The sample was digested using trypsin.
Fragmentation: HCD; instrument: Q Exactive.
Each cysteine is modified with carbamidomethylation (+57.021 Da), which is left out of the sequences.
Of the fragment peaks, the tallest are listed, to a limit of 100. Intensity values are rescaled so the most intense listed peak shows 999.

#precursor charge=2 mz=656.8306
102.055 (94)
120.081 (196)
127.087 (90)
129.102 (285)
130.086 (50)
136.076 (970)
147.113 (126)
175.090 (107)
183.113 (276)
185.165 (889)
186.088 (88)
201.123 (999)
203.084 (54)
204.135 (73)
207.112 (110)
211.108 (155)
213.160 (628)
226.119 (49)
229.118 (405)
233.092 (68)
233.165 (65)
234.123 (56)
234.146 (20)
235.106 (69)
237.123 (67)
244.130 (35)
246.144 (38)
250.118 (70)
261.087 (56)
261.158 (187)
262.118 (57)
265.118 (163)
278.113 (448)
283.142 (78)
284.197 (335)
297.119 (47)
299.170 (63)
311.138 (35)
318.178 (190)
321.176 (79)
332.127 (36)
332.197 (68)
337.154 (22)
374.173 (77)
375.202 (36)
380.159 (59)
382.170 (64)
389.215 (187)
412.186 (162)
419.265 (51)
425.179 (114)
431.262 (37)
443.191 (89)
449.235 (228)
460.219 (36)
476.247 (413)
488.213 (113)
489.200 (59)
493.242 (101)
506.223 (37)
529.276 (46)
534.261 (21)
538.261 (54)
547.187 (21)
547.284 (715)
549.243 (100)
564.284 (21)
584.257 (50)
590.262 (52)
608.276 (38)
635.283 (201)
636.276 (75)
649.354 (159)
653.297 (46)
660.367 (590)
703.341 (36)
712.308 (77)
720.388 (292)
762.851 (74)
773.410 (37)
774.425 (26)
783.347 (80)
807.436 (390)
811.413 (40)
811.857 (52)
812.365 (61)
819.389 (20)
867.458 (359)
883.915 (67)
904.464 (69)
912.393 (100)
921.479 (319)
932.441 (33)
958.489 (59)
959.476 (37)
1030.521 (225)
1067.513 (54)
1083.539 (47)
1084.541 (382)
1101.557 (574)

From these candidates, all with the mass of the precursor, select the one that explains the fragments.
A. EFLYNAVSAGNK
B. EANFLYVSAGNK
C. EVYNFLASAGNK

C - EVYNFLASAGNK. Looking at matched b and y ions, we get 5 for A, 5 for B and 13 for C.

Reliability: confident
Annotated peaks: 102.055 = a1, 120.081 = imm(F), 129.102 = y1-H2O, 130.086 = y1-NH3, 136.076 = imm(Y), 147.113 = y1, 201.123 = a2, 211.108 = b2-H2O, 229.118 = b2, 234.123 = NF-CO internal, 244.130 = y2-NH3, 250.118 = YN-CO internal, 261.158 = y2, 262.118 = NF internal, 278.113 = YN internal, 318.178 = y3, 332.197 = FLA internal, 374.173 = b3-H2O, 375.202 = NFL internal, 389.215 = y4, 425.179 = YNF internal, 476.247 = y5, 488.213 = b4-H2O, 489.200 = b4-NH3, 506.223 = b4, 529.276 = y6-H2O, 534.261 = y10-NH3^2, 547.284 = y6, 635.283 = b5-H2O, 653.297 = b5, 660.367 = y7, 807.436 = y8, 921.479 = y9, 1067.513 = y10-NH3, 1084.541 = y10
Probable second peptide in the scan: VIAYFATVGASSK, 2+, precursor 657.36. Ions: 213.160 = b2, 234.146 = y2, 284.197 = b3, 321.176 = y3, 449.235 = y5, 649.354 = y7, 720.388 = y8, 867.458 = y9, 1030.521 = y10, 1101.557 = y11